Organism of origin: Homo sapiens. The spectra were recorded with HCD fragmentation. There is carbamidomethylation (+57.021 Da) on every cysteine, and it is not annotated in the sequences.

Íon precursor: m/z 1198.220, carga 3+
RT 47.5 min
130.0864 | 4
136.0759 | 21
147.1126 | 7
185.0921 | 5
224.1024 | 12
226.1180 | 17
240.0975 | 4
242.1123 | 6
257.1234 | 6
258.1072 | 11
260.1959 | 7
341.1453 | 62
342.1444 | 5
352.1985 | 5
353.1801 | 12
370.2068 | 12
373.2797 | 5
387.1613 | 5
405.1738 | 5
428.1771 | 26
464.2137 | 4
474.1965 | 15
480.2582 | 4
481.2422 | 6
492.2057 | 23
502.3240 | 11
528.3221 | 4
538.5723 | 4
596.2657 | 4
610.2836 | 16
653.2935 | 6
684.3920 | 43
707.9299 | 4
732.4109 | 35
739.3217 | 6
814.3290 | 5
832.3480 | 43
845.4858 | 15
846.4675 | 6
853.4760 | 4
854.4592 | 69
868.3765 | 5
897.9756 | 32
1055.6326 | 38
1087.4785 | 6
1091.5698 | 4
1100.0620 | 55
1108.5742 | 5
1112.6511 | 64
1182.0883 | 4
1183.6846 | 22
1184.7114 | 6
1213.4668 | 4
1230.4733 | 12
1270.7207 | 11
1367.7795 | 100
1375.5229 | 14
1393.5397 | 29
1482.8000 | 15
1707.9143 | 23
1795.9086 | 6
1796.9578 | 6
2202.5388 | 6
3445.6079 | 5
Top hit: QQIQEEEDDDYPGSYSPQDPSAGPLLTEELIK isolated at M+1
Conf.: highly likely, 90%
Calculated mass: 3590.6424 Da | Matched intensity: 83% | Protein: Regulation of nuclear pre-mRNA domain-containing protein 1B (RPRD1B, Q9NQG5) | Location: 151-182 | Neutral mass: 3591.638 Da (M+1 peak) | Order not fixed by the main ion series: Q4-D10, P12-Y15, P17-Q18, P24-L26, T27-E28
Peak assignments: 147.1126: y1, 260.1959: y2, 373.2797: y3, 502.3240: y4, 732.4109: y6, 1055.6326: y9, 528.3221: y9 2+, 1112.6511: y10, 1183.6846: y11, 1270.7207: y12, 1367.7795: y13, 684.3920: y13 2+, 1482.8000: y14, 1707.9143: y16, 854.4592: y16 2+, 897.9756: y17 2+, 1100.0620: y21 2+, 257.1234: b2, 370.2068: b3, 1230.4733: b10, 1393.5397: b11, 130.0864: y1-NH3, 240.0975: b2-NH3, 352.1985: b3-H2O, 353.1801: b3-NH3, 480.2582: b4-H2O, 481.2422: b4-NH3, 610.2836: b5-NH3, 739.3217: b6-NH3, 1375.5229: b11-H2O, 185.0921: internal SP, 224.1024: internal PGS-H2O, 226.1180: internal PQ, 242.1123: internal PGS, 258.1072: internal QE, 341.1453: internal PQD, 405.1738: internal YPGS, 428.1771: internal SPQD, 492.2057: internal PGSYS, 596.2657: internal PQDPSA, 136.0759: immonium Y